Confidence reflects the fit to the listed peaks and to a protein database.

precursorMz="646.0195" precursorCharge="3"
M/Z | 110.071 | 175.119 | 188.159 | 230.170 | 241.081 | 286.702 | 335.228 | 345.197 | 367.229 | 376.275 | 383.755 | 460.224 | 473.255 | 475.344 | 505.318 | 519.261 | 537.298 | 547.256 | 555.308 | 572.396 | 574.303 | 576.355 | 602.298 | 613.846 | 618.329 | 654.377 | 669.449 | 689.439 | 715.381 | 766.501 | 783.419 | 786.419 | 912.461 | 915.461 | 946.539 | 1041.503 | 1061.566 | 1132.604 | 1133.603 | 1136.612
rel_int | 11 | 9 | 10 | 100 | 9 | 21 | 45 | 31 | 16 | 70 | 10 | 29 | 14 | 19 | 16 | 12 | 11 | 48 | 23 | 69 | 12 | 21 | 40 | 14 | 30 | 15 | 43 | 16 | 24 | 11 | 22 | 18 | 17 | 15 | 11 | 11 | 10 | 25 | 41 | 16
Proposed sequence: [TMT6plex]-HTSVEEEEPPPVK[TMT6plex] (prob. 0.99)
Modified residues: a TMT 6/10/11-plex tag on the N-terminus and a TMT 6/10/11-plex tag on K13
Mass error: +0.6 ppm
Share of listed intensity explained: 54%
Bonds covered: 11 of 12
Precursor neutral mass: 1935.037 Da
Ions assigned: 230.17 tag ion | 376.28 y1 | 572.40 y3 | 335.23 y4²⁺ | 669.45 y4 | 555.31 b3 | 783.42 b5 | 286.70 y3²⁺ | 475.34 y2 | 912.46 b6 | 367.23 b1 | 1136.61 y8-NH3 | 654.38 b4 | 1041.50 b7 | 766.50 y5 | 110.07 H immonium | 537.30 b3-H2O | 383.76 y5²⁺

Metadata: The sample under study is from Sus scrofa domesticus. Sample details: material: lung tissue; tmt mix: control and hydrogen sulfide inhalation lung samples; fraction: fraction 4. The proteins had been digested by trypsin. Instrument used: Orbitrap Fusion Lumos. Fragmentation used: HCD.